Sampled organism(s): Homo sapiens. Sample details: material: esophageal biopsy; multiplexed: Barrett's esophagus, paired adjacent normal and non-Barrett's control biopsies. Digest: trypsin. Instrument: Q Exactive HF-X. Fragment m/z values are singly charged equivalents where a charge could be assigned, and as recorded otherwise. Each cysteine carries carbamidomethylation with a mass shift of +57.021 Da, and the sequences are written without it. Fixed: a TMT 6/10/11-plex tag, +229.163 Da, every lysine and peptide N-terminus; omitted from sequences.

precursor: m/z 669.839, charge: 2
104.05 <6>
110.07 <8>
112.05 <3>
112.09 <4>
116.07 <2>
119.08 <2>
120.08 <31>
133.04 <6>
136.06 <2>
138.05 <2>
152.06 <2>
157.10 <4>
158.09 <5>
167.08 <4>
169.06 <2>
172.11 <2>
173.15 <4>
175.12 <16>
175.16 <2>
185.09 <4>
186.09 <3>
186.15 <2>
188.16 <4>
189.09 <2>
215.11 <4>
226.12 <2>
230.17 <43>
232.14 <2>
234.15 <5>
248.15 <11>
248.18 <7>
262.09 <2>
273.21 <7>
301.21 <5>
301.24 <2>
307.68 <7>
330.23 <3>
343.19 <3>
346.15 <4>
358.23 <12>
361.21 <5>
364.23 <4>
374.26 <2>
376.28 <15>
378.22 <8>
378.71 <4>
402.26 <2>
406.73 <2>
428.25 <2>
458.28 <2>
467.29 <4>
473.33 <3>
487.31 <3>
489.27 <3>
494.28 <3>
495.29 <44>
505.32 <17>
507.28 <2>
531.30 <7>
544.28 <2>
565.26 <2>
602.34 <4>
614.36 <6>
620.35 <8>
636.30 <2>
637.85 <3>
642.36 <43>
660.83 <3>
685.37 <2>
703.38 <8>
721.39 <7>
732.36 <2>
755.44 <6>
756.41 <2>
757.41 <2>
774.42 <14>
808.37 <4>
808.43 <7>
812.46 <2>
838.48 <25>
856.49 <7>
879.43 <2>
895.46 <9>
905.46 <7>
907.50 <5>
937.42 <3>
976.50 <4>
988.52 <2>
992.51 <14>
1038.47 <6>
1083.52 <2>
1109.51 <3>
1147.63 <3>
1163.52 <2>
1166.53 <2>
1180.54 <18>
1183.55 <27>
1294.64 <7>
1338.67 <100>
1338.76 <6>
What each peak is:
* 104.05 = imm M
* 112.09 = imm R-NH3
* 158.09 = y1-NH3+
* 175.12 = y1+
* 215.11 = y2-NH3+
* 230.17 = intact tag
* 232.14 = y2+
* 273.21 = a1+
* 301.21 = b1+
* 346.15 = y3-NH3+
* 374.26 = a2+
* 402.26 = b2+
* 531.30 = b3+
* 565.26 = y5+
* 602.34 = b4+
* 636.30 = y6+
* 660.83 = precursor-H2O++
* 685.37 = b5-H2O+
* 703.38 = b5+
* 756.41 = b6-H2O+
* 774.42 = b6+
* 808.37 = y8+
* 905.46 = b7+
* 937.42 = y9+
* 976.50 = b8+
* 1038.47 = y10+
* 1338.67 = precursor+
Peptide: ATEATAMAMGR [99%]
Calculated mass: 1337.6634 Da | Explained intensity: 35% | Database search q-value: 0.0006 | Protein: Transcriptional repressor p66-alpha (GATAD2A, Q86YP4) | Position in protein: 63-73 | Precursor neutral mass: 1337.663 Da | Order not shown by the fragments: none